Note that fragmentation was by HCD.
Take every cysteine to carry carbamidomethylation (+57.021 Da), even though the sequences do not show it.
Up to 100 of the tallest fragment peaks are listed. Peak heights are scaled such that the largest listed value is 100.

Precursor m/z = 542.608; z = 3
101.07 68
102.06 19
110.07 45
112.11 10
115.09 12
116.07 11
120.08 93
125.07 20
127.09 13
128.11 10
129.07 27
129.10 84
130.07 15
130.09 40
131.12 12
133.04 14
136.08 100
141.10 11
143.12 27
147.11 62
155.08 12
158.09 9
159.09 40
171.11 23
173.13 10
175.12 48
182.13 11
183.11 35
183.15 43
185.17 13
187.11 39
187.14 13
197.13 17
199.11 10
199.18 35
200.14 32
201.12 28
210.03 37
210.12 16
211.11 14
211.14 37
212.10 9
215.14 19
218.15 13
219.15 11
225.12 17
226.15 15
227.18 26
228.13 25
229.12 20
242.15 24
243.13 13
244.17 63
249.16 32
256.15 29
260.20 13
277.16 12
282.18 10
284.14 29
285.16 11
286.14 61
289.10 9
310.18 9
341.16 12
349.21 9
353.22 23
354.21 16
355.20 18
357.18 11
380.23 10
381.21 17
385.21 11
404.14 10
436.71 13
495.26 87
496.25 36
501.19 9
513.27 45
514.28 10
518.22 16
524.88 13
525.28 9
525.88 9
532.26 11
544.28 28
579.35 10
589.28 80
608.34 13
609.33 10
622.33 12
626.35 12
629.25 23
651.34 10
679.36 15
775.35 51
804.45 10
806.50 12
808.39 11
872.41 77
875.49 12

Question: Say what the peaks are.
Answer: 147.11 [y1]; 244.17 [y2]; 532.26 [y4]; 589.28 [y5]; 775.35 [y6]; 872.41 [y7]; 436.71 [y7^2+]; 228.13 [b2]; 285.16 [b3]; 513.27 [b5]; 626.35 [b6]; 129.10 [y1-H2O]; 130.09 [y1-NH3]; 226.15 [y2-H2O]; 354.21 [y3-H2O]; 355.20 [y3-NH3]; 210.12 [b2-H2O]; 211.11 [b2-NH3]; 380.23 [b4-H2O]; 381.21 [b4-NH3]; 495.26 [b5-H2O]; 608.34 [b6-H2O]; 101.07 [a1]; 200.14 [a2]; 286.14 [int. GLD]; 341.16 [int. PWG]; 357.18 [int. DLQ]; 385.21 [int. VGLD]; 404.14 [int. WGC]; 501.19 [int. PWGC]; 525.28 [int. LQPW]; 629.25 [int. PWGCQ]; 133.04 [C(cam) immonium]; 159.09 [W immonium]

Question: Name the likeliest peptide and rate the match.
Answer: QVGLDLQPWGCQPK, secure, 99%